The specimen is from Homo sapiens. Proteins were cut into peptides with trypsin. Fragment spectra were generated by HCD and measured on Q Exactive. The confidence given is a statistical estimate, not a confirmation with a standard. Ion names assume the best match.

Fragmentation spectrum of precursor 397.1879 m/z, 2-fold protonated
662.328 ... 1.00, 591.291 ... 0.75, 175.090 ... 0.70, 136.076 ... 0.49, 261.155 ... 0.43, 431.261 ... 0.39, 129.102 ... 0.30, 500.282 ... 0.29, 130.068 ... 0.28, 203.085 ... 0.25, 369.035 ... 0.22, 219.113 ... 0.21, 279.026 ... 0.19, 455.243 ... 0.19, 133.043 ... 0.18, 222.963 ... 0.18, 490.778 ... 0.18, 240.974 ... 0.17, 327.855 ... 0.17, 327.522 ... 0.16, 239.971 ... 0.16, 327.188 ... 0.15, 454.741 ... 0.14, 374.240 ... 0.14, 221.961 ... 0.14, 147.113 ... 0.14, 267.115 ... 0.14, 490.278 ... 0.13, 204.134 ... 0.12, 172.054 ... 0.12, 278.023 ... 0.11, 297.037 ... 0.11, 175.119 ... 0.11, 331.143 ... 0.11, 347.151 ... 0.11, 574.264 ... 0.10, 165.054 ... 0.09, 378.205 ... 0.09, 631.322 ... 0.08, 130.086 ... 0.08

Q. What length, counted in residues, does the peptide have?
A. Residue count: 8.

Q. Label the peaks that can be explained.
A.
147.113,y1
204.134,y2
261.155,y3
374.240,y4
431.261,y5
591.291,y6
662.328,y7
203.085,b2
129.102,y1-H2O
130.086,y1-NH3
574.264,y6-NH3
175.090,a2
331.143,int C(+57.02)GL
133.043,C(cam) immonium

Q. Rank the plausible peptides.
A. MAC(+57.02)GLGGK
Assignment confidence: 0.99

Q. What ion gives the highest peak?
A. The ion y7 gives the peak at m/z 662.328; it corresponds to the last 7 residues (ACGLGGK), charge 1+.